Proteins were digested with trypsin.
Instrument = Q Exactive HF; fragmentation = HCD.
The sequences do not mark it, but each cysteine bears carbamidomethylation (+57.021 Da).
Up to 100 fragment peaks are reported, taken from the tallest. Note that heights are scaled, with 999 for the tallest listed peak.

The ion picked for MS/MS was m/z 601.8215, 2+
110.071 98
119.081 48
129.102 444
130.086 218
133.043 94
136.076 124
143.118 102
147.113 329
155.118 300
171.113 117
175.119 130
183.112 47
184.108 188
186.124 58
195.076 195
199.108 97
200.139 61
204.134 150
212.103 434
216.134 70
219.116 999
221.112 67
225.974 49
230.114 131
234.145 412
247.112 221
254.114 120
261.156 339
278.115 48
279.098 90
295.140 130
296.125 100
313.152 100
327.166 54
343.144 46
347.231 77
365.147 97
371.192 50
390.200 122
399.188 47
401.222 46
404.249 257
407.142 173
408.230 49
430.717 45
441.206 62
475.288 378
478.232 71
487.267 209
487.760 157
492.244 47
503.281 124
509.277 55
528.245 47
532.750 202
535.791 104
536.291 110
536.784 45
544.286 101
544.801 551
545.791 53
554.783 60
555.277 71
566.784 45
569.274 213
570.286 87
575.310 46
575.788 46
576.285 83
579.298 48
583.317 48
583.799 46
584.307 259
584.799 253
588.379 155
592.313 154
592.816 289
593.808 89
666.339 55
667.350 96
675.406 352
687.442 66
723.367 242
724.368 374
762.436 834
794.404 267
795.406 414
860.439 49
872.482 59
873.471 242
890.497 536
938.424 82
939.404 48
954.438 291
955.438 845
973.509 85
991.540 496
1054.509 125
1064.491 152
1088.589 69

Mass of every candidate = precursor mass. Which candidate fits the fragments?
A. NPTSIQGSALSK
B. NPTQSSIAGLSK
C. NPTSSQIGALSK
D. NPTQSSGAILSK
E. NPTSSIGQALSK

B, namely NPTQSSIAGLSK. Matched b and y ion counts: 9 for A, 16 for B, 11 for C, 14 for D and 9 for E.

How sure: secure
Assignments: 129.102 (y1-H2O), 130.086 (y1-NH3), 143.118 (internal-GL-CO), 147.113 (y1), 171.113 (internal-GL), 184.108 (a2), 195.076 (b2-NH3), 199.108 (internal-PT), 212.103 (b2), 216.134 (y2-H2O), 230.114 (internal-TQ), 234.145 (y2), 295.140 (b3-H2O), 296.125 (b3-NH3), 313.152 (b3), 327.166 (internal-PTQ), 347.231 (y3), 404.249 (y4), 441.206 (b4), 475.288 (y5), 487.267 (y10-H2O^2), 487.760 (y10-NH3^2), 528.245 (b5), 535.791 (y11-H2O^2), 536.291 (y11-NH3^2), 544.801 (y11^2), 588.379 (y6), 592.816 (p-H2O^2), 675.406 (y7), 762.436 (y8), 872.482 (y9-H2O), 873.471 (y9-NH3), 890.497 (y9), 991.540 (y10), 1088.589 (y11)
Probably co-isolated: M[Oxidation]VCAGYLEGGK/2 at m/z 600.77, with 204.134 (y2), 247.112 (b2), 261.156 (y3), 390.200 (y4), 407.142 (b3), 503.281 (y5), 723.367 (y7), 794.404 (y8), 954.438 (y9)